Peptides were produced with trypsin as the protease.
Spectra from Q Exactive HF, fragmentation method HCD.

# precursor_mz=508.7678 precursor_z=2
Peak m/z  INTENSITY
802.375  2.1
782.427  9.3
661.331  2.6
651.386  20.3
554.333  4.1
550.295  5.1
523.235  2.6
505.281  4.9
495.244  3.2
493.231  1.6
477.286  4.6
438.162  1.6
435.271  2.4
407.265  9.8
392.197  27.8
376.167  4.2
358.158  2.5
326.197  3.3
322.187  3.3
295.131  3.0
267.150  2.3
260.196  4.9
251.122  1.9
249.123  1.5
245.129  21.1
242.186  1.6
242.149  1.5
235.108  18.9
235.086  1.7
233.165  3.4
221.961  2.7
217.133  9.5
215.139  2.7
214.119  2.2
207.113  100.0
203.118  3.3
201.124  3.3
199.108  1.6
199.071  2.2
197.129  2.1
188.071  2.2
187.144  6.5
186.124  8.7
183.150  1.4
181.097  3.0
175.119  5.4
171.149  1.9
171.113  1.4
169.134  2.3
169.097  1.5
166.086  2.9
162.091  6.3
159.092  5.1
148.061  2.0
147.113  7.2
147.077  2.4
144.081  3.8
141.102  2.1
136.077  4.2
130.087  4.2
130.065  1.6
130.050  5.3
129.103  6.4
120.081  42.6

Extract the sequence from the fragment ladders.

The neutral mass calculated from the precursor m/z 508.7678 and charge 2+ is 1015.521 Da.

Series: y; read from: C-terminus; start: water plus a proton (19.018):
y1 147.113: +128.095 = K
y2 260.196: +113.083 = L/I
y3 407.265: +147.069 = F
y4 554.333: +147.068 = F
y5 651.386: +97.053 = P
y6 782.427: +131.041 = M
Gap from the last y ion to MH+: 234.10 = a gap consistent with A + Y, or F + S, or H + P

Combined: [gap 234.10]MPFFLK. These steps give only the mass of each gap. L stands for leucine or isoleucine, which have the same mass.

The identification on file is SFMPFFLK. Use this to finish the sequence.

SF accounts for the 234.10 gap (calc. 234.100).
Its calculated mass is 1015.520 Da, and the precursor gives 1015.521.

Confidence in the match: 99%
Assigned peaks: {"120.081": "immonium F", "129.103": "y1-H2O", "130.087": "y1-NH3", "147.113": "y1", "207.113": "a2", "217.133": "internal PF-CO", "235.108": "b2", "242.186": "y2-H2O", "245.129": "internal PF", "260.196": "y2", "326.197": "y5++", "376.167": "internal FMP", "392.197": "internal PFF", "407.265": "y3", "505.281": "internal PFFL", "523.235": "internal FMPF", "554.333": "y4", "651.386": "y5", "782.427": "y6"}